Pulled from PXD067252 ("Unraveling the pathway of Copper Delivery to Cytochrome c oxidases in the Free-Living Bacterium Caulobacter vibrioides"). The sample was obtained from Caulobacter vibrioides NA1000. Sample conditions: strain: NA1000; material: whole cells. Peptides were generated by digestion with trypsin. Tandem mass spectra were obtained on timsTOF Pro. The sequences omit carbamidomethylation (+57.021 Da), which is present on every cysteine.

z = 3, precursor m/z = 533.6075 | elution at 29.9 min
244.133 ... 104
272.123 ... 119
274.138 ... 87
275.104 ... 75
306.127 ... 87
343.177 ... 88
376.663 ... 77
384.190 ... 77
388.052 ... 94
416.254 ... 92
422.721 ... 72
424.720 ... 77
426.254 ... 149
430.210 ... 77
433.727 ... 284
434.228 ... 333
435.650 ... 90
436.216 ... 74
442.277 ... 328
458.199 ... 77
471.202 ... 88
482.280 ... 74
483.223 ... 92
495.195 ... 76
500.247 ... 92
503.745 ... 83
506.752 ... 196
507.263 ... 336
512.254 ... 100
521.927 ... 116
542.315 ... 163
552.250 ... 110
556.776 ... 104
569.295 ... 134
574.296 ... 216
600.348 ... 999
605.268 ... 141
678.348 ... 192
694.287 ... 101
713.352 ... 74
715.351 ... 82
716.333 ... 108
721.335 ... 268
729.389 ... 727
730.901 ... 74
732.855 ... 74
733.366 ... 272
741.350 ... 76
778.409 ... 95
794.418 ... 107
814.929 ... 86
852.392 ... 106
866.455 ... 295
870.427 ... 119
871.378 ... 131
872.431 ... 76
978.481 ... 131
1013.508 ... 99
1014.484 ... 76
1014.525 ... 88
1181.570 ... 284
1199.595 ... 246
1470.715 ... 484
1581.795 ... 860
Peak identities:
mz,ion
442.28,y4
600.35,y6
729.39,y7
866.46,y8
433.73,y8^2+
1013.51,y9
507.26,y9^2+
1199.60,y10
678.35,y12^2+
1470.72,y13
244.13,b2
733.37,b6
870.43,b7
500.25,b8^2+
424.72,y8-H2O^2+
1181.57,y10-H2O
715.35,b6-H2O
716.33,b6-NH3
272.12,int(DGV)
343.18,int(GVW)
471.20,int(FHEG)
Matches:
1. KDGVWFHEGTPIGR	99%
Calculated mass: 1597.8001 Da; Mass error: +0.3 ppm; Share of listed intensity explained: 50%; Bond coverage: 8 of 13; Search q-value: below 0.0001